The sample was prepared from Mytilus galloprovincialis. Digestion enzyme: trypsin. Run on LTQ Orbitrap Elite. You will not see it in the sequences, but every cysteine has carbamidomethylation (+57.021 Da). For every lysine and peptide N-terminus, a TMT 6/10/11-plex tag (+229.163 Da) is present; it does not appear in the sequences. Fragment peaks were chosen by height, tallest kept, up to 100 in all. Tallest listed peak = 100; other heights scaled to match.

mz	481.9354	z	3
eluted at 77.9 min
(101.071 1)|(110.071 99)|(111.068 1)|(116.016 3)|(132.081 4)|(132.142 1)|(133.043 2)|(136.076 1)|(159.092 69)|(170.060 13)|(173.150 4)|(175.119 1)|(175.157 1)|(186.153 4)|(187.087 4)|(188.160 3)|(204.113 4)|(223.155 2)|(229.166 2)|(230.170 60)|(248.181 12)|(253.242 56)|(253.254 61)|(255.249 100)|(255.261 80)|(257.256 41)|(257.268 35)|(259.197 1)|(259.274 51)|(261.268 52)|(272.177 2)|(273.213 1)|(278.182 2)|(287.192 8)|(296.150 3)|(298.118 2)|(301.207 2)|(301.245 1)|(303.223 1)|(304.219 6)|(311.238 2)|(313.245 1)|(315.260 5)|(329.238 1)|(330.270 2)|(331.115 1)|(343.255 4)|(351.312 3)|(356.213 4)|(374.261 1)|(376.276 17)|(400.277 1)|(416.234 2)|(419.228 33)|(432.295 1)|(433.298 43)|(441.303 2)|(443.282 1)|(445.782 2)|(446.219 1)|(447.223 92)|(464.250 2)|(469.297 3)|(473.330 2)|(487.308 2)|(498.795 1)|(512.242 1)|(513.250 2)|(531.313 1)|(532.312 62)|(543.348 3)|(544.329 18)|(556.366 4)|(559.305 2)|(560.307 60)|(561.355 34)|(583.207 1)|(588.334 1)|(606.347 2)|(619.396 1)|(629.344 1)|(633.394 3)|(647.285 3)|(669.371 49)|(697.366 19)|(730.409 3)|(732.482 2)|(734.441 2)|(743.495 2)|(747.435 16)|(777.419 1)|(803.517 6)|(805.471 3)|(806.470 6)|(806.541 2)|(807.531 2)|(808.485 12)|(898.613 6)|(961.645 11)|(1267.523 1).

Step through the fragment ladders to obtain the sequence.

For the precursor at m/z 481.9354 in charge state 3+, the neutral mass is 1442.784 Da.

y ladder, read from the C-terminal end, beginning with water plus a proton (19.018):
y1 376.276: +357.258 = K(+229.16)
y2 433.298: +57.022 = G
y3 561.355: +128.057 = Q
y4 747.435: +186.080 = W
Between the last y ion and the whole peptide (MH+): 696.36 = residues left unassigned

b ions in order from the N-terminus, measured from a proton (1.007):
b1 287.192: +286.185 = G with the terminal +229.16
b2 447.223: +160.031 = C(+57.02)
b3 560.307: +113.084 = L/I
b4 697.366: +137.059 = H

GCLHWQGK is the matched peptide, and its calculated mass is 1442.786 Da. Caveat: nothing in these steps tells L from I.

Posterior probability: 99%
Interpreted peaks: 110.071: imm. H; 447.223: b2; 159.092: imm. W; 532.312: a3; 560.307: b3; 230.170: cleaved tag; 669.371: a4; 433.298: y2; 561.355: y3; 419.228: a2; 697.366: b4; 544.329: y3-NH3; 376.276: y1; 747.435: y4; 287.192: b1; 543.348: y3-H2O; 730.409: y4-NH3; 133.043: imm. C(cam); 101.071: imm. Q; 259.197: a1